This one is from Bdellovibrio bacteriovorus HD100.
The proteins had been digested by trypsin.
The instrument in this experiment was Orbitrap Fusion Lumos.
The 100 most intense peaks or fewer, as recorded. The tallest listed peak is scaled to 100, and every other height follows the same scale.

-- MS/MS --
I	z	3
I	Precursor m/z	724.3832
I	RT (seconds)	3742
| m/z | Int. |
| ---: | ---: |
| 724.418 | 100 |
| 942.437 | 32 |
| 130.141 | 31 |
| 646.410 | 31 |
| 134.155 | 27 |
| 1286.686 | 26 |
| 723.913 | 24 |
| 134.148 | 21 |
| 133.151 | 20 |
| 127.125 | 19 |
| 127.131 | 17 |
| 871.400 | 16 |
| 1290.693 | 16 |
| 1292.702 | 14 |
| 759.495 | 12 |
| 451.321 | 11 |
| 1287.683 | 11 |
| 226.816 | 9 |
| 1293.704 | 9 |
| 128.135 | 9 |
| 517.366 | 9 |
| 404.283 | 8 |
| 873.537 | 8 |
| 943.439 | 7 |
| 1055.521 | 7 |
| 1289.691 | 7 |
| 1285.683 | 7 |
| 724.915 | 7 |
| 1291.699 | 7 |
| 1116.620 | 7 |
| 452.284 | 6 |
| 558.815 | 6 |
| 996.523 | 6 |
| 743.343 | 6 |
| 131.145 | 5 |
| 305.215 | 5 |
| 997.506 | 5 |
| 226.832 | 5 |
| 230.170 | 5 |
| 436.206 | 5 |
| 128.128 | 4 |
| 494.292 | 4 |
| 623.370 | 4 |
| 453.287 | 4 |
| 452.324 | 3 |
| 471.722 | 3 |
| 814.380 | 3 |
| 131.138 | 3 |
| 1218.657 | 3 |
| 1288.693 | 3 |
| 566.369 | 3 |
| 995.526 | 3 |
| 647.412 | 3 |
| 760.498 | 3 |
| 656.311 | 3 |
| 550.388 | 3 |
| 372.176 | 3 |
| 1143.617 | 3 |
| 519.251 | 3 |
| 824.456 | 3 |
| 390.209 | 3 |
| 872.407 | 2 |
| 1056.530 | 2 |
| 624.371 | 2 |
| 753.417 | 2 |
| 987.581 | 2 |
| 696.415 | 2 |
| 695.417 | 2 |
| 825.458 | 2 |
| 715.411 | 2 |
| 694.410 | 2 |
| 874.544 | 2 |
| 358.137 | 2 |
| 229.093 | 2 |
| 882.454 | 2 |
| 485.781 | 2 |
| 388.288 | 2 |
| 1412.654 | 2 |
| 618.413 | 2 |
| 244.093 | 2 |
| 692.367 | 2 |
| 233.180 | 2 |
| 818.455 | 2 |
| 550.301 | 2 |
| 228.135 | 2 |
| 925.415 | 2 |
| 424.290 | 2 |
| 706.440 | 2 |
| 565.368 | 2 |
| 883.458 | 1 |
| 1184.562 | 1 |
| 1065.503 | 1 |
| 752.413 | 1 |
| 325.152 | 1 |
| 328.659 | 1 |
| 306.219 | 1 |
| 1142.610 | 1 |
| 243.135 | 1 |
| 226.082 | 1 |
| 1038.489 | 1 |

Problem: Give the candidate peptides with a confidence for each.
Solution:
1. [TMTpro]-VLEINNEIAGASHEQSR (confidence 99%)

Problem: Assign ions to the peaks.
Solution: [(390.209, "y3"), (519.251, "y4"), (656.311, "y5"), (328.659, "y5^2+"), (743.343, "y6"), (372.176, "y6^2+"), (814.380, "y7"), (871.400, "y8"), (436.206, "y8^2+"), (942.437, "y9"), (471.722, "y9^2+"), (1055.521, "y10"), (1184.562, "y11"), (1412.654, "y13"), (404.283, "b1"), (517.366, "b2"), (646.410, "b3"), (759.495, "b4"), (873.537, "b5"), (987.581, "b6"), (1116.620, "b7"), (925.415, "y9-17"), (1038.489, "y10-17"), (618.413, "a3"), (226.082, "NE-18 internal"), (228.135, "IN internal"), (229.093, "NN internal"), (243.135, "LE internal"), (244.093, "NE internal"), (358.137, "NNE internal"), (305.215, "cleaved tag"), (127.125, "reporter"), (127.131, "reporter"), (128.128, "reporter"), (128.135, "reporter"), (130.141, "reporter"), (131.138, "reporter"), (131.145, "reporter"), (133.151, "reporter"), (134.148, "reporter"), (134.155, "reporter"), (306.219, "cleaved tag iso1"), (647.412, "b3 iso1"), (760.498, "b4 iso1"), (872.407, "y8 iso1"), (874.544, "b5 iso1"), (943.439, "y9 iso1"), (1056.530, "y10 iso1")]

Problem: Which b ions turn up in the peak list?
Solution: b1, b2, b3, b4, b5, b6 and b7.

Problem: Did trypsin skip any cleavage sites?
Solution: None.